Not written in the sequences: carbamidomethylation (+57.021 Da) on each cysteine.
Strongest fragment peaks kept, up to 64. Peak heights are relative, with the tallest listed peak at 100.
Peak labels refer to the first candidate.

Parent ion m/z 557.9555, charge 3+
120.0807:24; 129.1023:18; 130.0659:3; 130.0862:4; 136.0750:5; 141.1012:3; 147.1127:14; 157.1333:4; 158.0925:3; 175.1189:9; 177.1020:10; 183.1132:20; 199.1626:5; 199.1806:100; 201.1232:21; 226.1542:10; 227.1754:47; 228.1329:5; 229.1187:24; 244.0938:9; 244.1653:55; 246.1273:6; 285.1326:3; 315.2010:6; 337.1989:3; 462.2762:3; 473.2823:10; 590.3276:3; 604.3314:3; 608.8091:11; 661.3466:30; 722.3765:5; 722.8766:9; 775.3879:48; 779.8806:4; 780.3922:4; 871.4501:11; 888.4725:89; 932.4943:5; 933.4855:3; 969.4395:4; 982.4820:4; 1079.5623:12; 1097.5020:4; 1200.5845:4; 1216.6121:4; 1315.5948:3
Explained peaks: [(244.1653, "y2+"), (120.0807, "immonium F"), (229.1187, "b2+"), (201.1232, "a2+"), (129.1023, "y1-H2O+"), (147.1127, "y1+"), (1079.5623, "y9+"), (608.8091, "y10++"), (226.1542, "y2-H2O+"), (244.0938, "internal-DAG"), (315.2010, "y3+"), (932.4943, "y8+"), (228.1329, "internal-AGV"), (722.3765, "y13++"), (1216.6121, "y10+"), (130.0862, "y1-NH3+"), (779.8806, "y14++"), (462.2762, "y4+"), (590.3276, "y5+")]
Candidate: LDAGVHFNEVQFAPK
Confidence: 99%
Modifications: none
Elemental formula: C77H114N20O22
Error: +1.8 ppm
Intensity explained: 35%
Backbone bonds with an ion: 10 of 14
Protein match: Eukaryotic translation initiation factor 3 subunit B (eif-3.B, Q9XWI6)
Neutral mass: 1670.845 Da

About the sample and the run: Sample species: Caenorhabditis elegans. The sample was digested using trypsin. MS/MS on Q Exactive HF, fragmentation by HCD.